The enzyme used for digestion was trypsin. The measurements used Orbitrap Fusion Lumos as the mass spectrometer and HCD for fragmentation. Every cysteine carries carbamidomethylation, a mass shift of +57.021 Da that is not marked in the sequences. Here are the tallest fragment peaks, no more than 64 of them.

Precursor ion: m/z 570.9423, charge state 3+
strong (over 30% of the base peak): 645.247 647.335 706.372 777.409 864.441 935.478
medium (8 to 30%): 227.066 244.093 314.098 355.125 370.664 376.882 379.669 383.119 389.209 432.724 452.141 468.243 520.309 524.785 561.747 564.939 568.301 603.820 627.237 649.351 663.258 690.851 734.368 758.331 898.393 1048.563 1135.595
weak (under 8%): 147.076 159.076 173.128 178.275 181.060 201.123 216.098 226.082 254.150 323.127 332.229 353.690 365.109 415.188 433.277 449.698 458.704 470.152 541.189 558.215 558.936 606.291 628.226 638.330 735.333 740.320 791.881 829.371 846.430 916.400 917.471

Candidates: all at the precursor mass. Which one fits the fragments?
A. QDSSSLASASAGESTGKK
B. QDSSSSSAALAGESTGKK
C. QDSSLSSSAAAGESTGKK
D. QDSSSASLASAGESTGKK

Choose D, QDSSSASLASAGESTGKK. b and y ions that find a matching peak: 18 for A, 14 for B, 13 for C and 23 for D.

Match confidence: 0.99
Annotation: [(159.076, "internal SA"), (173.128, "internal SL-CO"), (201.123, "internal SL"), (216.098, "a2"), (226.082, "b2-H2O"), (227.066, "b2-NH3"), (244.093, "b2"), (314.098, "b3-NH3"), (332.229, "y3"), (353.690, "y7++"), (389.209, "y8++"), (432.724, "y9++"), (433.277, "y4"), (468.243, "y10++"), (520.309, "y5"), (524.785, "y11++"), (558.215, "b6-H2O"), (564.939, "precursor-H2O+++"), (568.301, "y12++"), (603.820, "y13++"), (638.330, "y14-H2O++"), (645.247, "b7-H2O"), (647.335, "y14++"), (649.351, "y6"), (663.258, "b7"), (690.851, "y15++"), (706.372, "y7"), (734.368, "y16++"), (758.331, "b8-H2O"), (777.409, "y8"), (791.881, "y17++"), (829.371, "b9-H2O"), (846.430, "y9-H2O"), (864.441, "y9"), (916.400, "b10-H2O"), (917.471, "y10-H2O"), (935.478, "y10"), (1048.563, "y11"), (1135.595, "y12")]